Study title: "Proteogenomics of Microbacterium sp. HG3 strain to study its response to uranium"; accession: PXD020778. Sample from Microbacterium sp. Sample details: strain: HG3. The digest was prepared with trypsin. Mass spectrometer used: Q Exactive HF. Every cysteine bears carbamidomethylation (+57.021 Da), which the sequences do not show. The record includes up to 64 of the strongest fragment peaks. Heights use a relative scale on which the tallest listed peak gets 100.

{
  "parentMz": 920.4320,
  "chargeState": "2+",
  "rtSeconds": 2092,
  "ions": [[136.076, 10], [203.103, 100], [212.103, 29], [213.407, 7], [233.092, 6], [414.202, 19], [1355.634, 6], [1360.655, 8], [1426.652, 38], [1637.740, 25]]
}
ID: YNPDSGPRPIEEAPNPS (60%)
Observed mass: 1838.849 Da
Annotation: y2 (203.103), b13 (1426.652), internal NP (212.103), b15 (1637.740), y4 (414.202), imm Y (136.076), b12 (1355.634)